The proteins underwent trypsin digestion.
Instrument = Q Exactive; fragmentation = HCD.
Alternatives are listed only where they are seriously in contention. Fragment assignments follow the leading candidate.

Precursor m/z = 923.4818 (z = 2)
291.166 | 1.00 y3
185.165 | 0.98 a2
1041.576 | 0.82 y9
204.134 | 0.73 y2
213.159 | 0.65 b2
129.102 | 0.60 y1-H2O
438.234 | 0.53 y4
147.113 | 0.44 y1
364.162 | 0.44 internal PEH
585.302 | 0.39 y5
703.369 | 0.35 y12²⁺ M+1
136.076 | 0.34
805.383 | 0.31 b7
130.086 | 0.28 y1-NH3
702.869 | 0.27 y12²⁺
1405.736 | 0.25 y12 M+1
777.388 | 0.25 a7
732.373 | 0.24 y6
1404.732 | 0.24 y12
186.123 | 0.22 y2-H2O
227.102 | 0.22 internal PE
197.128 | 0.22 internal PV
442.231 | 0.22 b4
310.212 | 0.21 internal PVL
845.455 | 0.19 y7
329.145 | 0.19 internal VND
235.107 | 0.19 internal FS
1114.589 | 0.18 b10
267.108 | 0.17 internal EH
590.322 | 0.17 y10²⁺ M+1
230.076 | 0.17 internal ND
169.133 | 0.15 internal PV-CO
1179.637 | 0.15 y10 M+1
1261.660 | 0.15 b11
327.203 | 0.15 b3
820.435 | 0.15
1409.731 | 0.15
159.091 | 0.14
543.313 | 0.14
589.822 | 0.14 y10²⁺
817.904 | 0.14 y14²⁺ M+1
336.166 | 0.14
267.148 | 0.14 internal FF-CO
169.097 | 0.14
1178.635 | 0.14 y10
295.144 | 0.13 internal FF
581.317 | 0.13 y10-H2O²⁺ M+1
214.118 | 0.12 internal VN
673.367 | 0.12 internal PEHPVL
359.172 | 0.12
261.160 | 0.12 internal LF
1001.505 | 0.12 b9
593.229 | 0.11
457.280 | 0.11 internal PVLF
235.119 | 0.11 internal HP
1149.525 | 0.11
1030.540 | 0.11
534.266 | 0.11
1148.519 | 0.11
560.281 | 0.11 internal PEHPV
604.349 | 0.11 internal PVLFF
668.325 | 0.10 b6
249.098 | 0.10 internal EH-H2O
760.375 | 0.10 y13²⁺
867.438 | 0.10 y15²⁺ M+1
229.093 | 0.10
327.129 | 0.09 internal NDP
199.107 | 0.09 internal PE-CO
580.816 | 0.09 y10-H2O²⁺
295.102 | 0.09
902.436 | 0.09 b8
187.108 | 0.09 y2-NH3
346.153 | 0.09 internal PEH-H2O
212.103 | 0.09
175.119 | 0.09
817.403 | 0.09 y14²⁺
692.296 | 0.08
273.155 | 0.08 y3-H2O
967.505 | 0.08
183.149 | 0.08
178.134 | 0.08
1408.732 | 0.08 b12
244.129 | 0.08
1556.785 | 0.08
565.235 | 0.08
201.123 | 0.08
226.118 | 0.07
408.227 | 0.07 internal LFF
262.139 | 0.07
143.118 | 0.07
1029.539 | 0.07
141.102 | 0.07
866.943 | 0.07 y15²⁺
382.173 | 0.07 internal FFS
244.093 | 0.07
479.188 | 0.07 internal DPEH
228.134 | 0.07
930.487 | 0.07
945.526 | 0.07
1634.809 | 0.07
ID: IVNDPEHPVLFFFSGK - very strong
PTMs: none; Theoretical neutral mass: 1844.9461 Da; Precursor mass error: +1.6 ppm; Cleavages seen: 14 of 15; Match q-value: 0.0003; Precursor neutral mass: 1844.949 Da